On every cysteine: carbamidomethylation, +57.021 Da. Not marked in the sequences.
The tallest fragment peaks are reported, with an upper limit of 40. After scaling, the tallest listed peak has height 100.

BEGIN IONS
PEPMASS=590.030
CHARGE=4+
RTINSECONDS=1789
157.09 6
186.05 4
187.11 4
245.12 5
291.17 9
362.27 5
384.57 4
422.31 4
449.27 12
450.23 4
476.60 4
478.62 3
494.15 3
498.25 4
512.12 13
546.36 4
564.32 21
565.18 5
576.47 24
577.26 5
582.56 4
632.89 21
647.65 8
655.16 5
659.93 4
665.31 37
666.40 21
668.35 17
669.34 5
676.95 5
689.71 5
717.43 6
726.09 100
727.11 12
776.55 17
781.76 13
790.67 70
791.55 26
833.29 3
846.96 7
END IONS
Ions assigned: 291.17 = y3+ +SGK | 362.27 = y4+ +A | 449.27 = y5+ +S | 564.32 = y6+ +N(+0.98) | 665.31 = y7+ +T | 494.15 = b4+ | 576.47 = b9++ | 632.89 = b10++ +L | 790.67 = b13++ +ADE | 846.96 = b14++ +I | 186.05 = y2-H2O+ | 546.36 = y6-H2O+ | 512.12 = y10++ or b8++ | 668.35 = y13++ or b11++ | 726.09 = y14++ or b12++ | 450.23 = y5+ M+1 | 565.18 = y6+ M+1 | 666.40 = y7+ M+1
Shortlist:
* RHAEQERDELADEITN(+0.98)SASGK (confidence 0.85)
* another sequence or form (confidence 0.15)
Mods: deamidation on N16
Formula: C94H153N31O40
Monoisotopic mass: 2356.0891 Da
Backbone bonds with an ion: 9 of 20
Protein match: Myosin-10 (MYH10, P35580)
Residues: 1704-1724
Neutral mass: 2356.091 Da
Order not shown by the fragments: R1-E4, Q5-E9, A11-E13, S19-K21

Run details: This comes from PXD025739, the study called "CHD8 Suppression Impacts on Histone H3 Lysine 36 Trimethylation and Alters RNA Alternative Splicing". Derived from Homo sapiens. Recorded for this sample: strain: iPSC-derived neural progenitor line GM8330-8; material: nuclear fraction; treatment: CHD8 immunoprecipitation (antibody NB100-60418, C-terminal); extract: co-immunoprecipitate, in-gel trypsin digest. For digestion, trypsin was used. Data were collected with HCD fragmentation on Orbitrap Fusion. Fragments were measured at unit resolution, so match them within 0.5 m/z.